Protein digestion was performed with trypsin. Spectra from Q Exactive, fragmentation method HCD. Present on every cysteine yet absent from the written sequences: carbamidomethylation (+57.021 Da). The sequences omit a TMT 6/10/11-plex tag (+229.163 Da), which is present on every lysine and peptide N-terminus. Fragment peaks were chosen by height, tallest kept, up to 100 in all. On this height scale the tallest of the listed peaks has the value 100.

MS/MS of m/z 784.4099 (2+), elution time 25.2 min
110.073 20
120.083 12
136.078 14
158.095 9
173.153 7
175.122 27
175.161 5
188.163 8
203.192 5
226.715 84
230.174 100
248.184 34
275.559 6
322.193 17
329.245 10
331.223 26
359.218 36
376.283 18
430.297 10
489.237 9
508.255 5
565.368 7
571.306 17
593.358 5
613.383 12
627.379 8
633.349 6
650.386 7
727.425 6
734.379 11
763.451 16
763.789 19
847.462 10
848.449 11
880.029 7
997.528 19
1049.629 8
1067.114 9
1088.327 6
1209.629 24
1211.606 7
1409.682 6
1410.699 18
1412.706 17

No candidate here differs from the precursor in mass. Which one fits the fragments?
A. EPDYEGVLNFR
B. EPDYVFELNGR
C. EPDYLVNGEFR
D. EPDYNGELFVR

Result: C, EPDYLVNGEFR. b and y ions that find a matching peak: 7 for A, 6 for B, 9 for C and 6 for D.

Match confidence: high
Assigned peaks: imm(F) = 120.083; imm(Y) = 136.078; y1-NH3 = 158.095; y1 = 175.122; whole tag = 230.174; y2 = 322.193; a1 = 331.223; b1 = 359.218; internal PDYL = 489.237; y4 = 508.255; b3 = 571.306; b4 = 734.379; b5 = 847.462; y8 = 997.528; y10 = 1209.629